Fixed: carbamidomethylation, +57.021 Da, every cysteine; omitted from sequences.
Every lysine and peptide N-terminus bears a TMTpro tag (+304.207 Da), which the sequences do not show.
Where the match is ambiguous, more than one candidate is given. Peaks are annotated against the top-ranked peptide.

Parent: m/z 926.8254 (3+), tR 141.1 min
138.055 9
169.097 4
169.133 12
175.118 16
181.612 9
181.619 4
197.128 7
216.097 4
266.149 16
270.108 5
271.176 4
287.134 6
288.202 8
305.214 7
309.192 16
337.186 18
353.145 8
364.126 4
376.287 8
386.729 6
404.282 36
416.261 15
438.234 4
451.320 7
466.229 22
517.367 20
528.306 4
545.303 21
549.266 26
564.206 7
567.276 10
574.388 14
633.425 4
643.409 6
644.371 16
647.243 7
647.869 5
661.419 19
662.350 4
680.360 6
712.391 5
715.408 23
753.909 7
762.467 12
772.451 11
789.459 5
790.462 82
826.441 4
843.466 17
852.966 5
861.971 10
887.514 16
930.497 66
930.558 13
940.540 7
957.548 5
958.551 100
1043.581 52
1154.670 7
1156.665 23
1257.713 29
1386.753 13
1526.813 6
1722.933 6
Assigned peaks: 169.097 (internal PA), 169.133 (internal PV-CO), 175.118 (y1+), 197.128 (internal PV), 216.097 (internal SQ), 266.149 (internal PAP), 271.176 (y2-NH3+), 287.134 (internal SQA), 288.202 (y2+), 305.214 (tag ion), 364.126 (internal PVS(+79.97)), 376.287 (a1+), 404.282 (b1+), 416.261 (y3+), 517.367 (b2+), 545.303 (y4+), 564.206 (internal PVS(+79.97)AE), 574.388 (b3+), 633.425 (a4+), 643.409 (b4-H2O+), 644.371 (y5+), 661.419 (b4+), 715.408 (y6+), 762.467 (a5+), 772.451 (b5-H2O+), 790.462 (b5+), 826.441 (y7-NH3+), 843.466 (y7+), 861.971 (y16-H3PO4++), 887.514 (b6+), 930.497 (y8+), 930.558 (a7+), 940.540 (b7-H2O+), 958.551 (b7+), 1043.581 (y9+), 1154.670 (b9+), 1156.665 (y10+), 1257.713 (y11+), 1386.753 (y12+), 1526.813 (y14-H3PO4+), 1722.933 (y16-H3PO4+)
Top hit: VLGSEPAPVS(+79.97)AETLLSQAVEQLR
Conf.: secure
Elemental formula: C112[13C]7H202N29[15N]2O42P | Intensity explained: 79% | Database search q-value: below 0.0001 | Protein match: Pleckstrin homology domain-containing family O member 2 (PLEKHO2, Q8TD55) | Location: 430-452 | Precursor neutral mass: 2777.454 Da | Order not shown by the fragments: P8-V9, S10-A11

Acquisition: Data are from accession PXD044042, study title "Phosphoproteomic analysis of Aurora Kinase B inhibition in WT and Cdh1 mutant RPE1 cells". Material from Homo sapiens was analysed. Conditions of this sample: strain: RPE1; material: cells; tmt mix: wild type and Cdh1 mutant, barasertib and untreated. The proteins had been digested by trypsin. Instrument = Orbitrap Eclipse; fragmentation = HCD.